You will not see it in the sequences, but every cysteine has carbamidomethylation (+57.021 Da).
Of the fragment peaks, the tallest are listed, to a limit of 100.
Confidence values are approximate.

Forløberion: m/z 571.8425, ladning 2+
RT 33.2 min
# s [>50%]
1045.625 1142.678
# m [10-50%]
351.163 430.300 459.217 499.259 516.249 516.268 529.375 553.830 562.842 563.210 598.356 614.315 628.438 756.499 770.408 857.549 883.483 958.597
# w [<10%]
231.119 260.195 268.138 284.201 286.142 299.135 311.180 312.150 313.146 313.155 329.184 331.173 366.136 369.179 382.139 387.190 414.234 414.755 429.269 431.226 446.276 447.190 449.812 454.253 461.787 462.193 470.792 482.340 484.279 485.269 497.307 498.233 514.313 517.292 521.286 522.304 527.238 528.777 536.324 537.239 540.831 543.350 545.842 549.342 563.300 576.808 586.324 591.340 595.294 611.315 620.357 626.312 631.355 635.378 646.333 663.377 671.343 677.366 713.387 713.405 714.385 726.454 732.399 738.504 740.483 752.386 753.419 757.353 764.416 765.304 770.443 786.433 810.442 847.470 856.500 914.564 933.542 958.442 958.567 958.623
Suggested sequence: PSTTQVVGILK 99%
Formula: C51H91N13O16; Calculated mass: 1141.6707 Da; Bonds covered: 9 of 10; Source protein: F-actin-capping protein subunit alpha-2 (Capza2, P47754); Protein positions: 183-193; Measured neutral mass: 1141.670 Da; Order not fixed by the main ion series: L10-K11
Ion assignments: 260.20 -> y2+ | 286.14 -> b3+ | 329.18 -> int TQV | 369.18 -> b4-H2O+ | 387.19 -> b4+ | 429.27 -> y8++ | 430.30 -> y4+ | 470.79 -> y9-H2O++ | 514.31 -> y10-H2O++ | 529.38 -> y5+ | 562.84 -> parent-H2O++ | 586.32 -> a6+ | 614.32 -> b6+ | 628.44 -> y6+ | 713.39 -> b7+ | 752.39 -> b8-H2O+ | 756.50 -> y7+ | 770.41 -> b8+ | 857.55 -> y8+ | 883.48 -> b9+ | 958.60 -> y9+ | 1045.63 -> y10+ | 1142.68 -> parent+

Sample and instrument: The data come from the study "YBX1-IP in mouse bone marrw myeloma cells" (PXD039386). Species of origin: Mus musculus. Experimental condition: material: bone marrow myeloma cells; treatment: immunoprecipitation with anti-YBX1 antibody; extract: YBX1 immunoprecipitate, in-gel trypsin digest. Digestion was done with trypsin. How were the spectra acquired? On Q Exactive HF, using CID.